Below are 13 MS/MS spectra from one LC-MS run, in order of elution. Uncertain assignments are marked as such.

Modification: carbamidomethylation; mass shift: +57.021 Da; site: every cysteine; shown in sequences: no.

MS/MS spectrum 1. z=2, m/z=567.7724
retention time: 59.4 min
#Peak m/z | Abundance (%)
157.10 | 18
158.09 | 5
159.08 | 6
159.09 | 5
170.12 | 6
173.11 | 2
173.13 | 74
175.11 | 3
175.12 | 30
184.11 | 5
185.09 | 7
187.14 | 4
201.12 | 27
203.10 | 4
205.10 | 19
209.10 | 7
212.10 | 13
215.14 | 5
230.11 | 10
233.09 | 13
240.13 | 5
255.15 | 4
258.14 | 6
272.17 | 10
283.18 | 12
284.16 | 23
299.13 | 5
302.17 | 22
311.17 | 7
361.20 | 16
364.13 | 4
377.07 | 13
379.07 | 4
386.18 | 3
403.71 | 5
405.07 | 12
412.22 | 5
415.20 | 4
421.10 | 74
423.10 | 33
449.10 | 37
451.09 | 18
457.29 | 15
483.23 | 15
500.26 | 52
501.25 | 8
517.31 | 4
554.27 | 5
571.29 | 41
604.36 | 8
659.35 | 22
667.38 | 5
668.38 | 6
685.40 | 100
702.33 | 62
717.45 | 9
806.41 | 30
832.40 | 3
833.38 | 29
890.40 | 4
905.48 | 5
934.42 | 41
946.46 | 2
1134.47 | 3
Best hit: unidentified

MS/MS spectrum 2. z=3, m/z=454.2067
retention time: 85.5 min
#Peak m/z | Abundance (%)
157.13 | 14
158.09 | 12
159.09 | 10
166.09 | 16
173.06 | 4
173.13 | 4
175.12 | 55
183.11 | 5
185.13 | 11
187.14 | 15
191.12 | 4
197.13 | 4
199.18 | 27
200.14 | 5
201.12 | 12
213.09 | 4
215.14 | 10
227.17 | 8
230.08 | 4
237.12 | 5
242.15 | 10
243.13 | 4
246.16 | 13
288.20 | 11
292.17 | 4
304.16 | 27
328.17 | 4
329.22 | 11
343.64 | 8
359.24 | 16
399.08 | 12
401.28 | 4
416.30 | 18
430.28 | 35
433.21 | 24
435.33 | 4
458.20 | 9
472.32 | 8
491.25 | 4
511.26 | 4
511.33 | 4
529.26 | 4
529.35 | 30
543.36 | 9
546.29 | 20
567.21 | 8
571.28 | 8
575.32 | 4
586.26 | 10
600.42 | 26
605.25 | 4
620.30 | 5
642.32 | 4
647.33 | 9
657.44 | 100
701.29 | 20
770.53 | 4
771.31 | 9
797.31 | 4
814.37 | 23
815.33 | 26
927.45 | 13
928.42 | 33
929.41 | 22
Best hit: unassigned

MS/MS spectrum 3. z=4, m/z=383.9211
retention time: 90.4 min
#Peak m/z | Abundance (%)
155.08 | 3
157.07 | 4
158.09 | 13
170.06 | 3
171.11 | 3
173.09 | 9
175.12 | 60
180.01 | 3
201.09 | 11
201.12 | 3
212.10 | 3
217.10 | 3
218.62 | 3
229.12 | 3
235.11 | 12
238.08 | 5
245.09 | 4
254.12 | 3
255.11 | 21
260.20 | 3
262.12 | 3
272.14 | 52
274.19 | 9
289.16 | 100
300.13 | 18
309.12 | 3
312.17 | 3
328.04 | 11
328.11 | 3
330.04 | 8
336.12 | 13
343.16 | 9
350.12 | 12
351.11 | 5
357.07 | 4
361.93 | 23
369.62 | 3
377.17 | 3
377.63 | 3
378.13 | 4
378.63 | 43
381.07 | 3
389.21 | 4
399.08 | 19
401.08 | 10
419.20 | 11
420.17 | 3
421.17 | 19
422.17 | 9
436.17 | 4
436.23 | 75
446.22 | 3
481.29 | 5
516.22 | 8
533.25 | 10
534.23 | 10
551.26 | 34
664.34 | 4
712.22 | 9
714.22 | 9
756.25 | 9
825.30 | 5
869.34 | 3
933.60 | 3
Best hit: unknown

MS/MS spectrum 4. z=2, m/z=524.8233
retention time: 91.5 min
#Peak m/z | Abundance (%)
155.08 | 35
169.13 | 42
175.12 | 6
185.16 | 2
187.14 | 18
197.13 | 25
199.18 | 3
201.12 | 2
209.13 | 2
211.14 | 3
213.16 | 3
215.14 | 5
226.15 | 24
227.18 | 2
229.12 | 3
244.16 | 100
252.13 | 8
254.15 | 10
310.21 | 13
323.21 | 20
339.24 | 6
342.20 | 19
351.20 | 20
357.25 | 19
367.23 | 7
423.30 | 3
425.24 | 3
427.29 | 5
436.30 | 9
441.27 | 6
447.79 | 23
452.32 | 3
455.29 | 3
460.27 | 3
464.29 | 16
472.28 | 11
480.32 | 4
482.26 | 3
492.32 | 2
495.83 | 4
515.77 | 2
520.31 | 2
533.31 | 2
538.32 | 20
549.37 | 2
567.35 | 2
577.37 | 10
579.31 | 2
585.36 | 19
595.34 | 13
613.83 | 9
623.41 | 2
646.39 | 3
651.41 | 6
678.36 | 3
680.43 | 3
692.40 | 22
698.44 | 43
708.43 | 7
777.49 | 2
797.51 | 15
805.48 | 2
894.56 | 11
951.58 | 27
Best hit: unassigned

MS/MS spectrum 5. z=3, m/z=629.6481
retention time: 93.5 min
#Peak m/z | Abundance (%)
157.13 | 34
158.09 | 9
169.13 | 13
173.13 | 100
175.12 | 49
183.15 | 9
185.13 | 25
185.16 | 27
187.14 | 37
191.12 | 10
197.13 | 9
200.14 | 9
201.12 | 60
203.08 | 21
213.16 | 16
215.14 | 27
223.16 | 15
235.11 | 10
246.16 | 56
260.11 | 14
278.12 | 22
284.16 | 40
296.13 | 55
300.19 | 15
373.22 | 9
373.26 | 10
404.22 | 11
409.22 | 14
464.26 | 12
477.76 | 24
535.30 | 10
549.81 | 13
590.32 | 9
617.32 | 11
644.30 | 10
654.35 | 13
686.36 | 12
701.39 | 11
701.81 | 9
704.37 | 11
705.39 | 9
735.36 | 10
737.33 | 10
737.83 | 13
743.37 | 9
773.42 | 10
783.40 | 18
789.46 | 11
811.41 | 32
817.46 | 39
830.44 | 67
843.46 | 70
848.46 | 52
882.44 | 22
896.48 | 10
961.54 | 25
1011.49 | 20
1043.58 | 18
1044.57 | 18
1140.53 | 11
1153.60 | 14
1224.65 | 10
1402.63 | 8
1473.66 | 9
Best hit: unknown

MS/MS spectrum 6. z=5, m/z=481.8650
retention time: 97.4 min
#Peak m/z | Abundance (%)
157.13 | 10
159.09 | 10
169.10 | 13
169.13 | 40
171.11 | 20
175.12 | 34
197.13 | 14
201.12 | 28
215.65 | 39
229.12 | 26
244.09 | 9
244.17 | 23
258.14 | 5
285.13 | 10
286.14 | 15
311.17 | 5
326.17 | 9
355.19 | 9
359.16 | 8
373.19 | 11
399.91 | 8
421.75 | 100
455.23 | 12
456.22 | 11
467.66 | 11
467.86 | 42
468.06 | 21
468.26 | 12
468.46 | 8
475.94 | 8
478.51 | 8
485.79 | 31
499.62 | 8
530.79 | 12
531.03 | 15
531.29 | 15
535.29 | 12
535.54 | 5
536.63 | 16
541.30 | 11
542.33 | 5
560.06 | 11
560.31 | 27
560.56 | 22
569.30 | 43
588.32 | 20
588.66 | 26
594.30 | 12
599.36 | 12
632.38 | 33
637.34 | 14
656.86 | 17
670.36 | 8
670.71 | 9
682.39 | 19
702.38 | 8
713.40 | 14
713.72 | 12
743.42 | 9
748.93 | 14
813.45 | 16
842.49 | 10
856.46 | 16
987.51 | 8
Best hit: unidentified

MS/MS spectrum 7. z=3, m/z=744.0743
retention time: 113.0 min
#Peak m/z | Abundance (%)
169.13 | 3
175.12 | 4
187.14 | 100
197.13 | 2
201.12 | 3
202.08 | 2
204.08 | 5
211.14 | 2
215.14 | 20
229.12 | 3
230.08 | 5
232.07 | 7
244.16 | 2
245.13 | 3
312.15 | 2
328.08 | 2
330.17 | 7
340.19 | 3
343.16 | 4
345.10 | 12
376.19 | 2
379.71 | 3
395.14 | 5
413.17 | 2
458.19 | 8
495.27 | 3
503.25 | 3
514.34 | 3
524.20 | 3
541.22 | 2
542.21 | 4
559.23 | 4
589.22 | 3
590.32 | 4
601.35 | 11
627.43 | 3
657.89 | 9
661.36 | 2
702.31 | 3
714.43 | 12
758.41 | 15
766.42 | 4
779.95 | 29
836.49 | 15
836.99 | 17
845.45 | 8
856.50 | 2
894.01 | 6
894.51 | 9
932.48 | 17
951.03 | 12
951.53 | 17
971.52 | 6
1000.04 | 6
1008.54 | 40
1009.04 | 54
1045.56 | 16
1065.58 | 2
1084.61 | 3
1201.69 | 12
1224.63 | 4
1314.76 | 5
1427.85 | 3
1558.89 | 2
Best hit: no peptide assigned

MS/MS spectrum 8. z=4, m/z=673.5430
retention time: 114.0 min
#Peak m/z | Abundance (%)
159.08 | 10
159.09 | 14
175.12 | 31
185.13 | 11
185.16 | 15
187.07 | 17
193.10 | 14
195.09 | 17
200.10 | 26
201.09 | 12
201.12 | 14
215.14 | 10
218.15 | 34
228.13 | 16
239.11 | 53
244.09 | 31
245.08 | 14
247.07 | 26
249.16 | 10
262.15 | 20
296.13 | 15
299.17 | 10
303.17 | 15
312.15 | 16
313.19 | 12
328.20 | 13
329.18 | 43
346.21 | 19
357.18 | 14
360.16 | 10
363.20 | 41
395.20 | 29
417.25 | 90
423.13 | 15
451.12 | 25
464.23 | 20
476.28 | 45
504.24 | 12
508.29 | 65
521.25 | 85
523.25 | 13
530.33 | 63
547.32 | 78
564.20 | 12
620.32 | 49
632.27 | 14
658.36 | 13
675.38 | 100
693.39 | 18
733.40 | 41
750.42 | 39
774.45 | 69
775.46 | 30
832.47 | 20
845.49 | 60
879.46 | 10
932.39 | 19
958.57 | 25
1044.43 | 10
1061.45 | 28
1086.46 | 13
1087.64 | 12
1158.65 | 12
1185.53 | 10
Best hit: no confident match
Several fragments fit a peptide of similar m/z: MDISNATQAELAVQAITSR (3+), giving y(1) 175.12, b(2) 247.07, y(2) 262.15, b(3) 360.16, y(3) 363.20, y(4) 476.28, y(5) 547.32, b(6) 632.27, y(6) 675.38, y(7) 774.45, y(8) 845.49, y(9) 958.57, y(11) 1158.65

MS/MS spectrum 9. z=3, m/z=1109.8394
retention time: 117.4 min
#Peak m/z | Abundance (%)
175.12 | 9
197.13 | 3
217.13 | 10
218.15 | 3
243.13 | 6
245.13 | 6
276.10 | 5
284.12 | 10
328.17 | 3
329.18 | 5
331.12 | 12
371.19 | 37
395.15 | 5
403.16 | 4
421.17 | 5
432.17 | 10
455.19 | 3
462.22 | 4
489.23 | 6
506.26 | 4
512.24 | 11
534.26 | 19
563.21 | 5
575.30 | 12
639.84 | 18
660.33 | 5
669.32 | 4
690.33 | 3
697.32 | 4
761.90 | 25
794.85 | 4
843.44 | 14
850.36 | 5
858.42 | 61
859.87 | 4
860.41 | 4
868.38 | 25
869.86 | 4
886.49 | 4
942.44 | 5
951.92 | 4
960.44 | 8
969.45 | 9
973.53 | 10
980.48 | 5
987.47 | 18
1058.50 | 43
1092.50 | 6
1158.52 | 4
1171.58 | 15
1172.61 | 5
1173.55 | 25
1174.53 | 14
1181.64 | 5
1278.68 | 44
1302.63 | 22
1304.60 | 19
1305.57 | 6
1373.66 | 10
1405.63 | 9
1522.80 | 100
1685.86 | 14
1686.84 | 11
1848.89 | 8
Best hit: unassigned
Several fragments fit a peptide of similar m/z: IEQYYPFPAHSLINELER (2+), giving y(1) 175.12, b(2) 243.13, b(3) 371.19, b(4) 534.26, y(5) 660.33, b(5) 697.32, y(7) 886.49, y(8) 973.53, y(11) 1278.68, y(13) 1522.80, y(14) 1685.86

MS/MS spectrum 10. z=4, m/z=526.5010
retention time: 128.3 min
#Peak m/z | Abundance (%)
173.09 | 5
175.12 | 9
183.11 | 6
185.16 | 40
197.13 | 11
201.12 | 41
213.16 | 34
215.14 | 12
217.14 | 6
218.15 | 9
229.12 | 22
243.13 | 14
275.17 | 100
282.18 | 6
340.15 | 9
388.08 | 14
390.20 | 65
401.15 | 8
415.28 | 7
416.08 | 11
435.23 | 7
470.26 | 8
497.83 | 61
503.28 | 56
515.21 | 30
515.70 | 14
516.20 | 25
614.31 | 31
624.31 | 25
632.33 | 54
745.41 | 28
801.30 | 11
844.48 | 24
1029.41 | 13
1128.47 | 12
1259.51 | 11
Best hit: unassigned

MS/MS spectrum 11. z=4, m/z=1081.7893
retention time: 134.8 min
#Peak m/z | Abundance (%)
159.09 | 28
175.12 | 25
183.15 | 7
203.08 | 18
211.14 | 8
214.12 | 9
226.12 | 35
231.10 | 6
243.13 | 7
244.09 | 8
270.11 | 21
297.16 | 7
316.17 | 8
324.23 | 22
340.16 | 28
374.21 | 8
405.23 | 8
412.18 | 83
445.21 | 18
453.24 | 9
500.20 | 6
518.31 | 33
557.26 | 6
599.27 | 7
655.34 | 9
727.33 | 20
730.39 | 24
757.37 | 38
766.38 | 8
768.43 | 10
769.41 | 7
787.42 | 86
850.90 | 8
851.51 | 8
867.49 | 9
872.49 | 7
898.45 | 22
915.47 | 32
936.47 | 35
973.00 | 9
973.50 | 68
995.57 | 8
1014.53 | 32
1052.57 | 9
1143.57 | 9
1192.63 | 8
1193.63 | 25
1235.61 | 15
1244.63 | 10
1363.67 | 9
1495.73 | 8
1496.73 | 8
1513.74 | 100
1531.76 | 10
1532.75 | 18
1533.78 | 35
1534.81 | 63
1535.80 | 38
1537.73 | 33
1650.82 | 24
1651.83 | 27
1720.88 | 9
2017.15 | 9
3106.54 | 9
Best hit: none found
Several fragments fit a peptide of similar m/z: AMLEPILVQGIEPGGQLTTTTEVENWPGDTEVQGPDLMVR (4+), giving y(1) 175.12, b(2) 203.08, b(3) 316.17, y(3) 405.23, b(4) 445.21, y(4) 518.31, y(6) 730.39, b(7) 768.43, y(7) 787.42, y(8) 915.47, b(9) 995.57, y(9) 1014.53, y(11) 1244.63, y(14) 1513.74

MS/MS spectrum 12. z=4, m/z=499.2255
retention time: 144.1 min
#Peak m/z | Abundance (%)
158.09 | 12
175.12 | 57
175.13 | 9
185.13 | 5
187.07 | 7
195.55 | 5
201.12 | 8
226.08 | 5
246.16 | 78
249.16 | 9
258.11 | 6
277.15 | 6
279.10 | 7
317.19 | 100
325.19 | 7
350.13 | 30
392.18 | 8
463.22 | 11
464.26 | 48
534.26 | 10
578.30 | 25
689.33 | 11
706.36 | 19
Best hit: unidentified

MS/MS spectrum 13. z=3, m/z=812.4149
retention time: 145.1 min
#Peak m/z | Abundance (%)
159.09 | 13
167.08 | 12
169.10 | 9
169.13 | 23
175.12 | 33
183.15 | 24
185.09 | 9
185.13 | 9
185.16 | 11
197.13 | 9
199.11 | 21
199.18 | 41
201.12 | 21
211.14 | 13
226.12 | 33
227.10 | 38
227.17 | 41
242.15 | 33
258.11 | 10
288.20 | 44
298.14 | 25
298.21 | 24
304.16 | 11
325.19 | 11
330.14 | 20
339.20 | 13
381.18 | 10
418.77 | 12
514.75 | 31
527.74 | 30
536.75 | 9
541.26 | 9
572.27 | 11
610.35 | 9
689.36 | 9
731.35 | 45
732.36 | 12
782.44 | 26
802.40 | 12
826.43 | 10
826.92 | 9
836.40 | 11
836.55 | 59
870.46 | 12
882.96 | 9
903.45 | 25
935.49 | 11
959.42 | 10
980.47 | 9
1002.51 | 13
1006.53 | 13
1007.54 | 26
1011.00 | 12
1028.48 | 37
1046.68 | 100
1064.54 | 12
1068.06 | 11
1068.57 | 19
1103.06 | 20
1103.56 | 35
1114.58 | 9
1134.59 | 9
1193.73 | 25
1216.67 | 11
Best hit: unknown

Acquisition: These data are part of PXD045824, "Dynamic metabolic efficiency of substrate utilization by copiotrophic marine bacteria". The study covers Alteromonas macleodii and Ruegeria pomeroyi DSS-3. Sample conditions: strain: DSS-3; material: cells; medium: acetate. Protein digestion was performed with trypsin. Instrument | Orbitrap Fusion.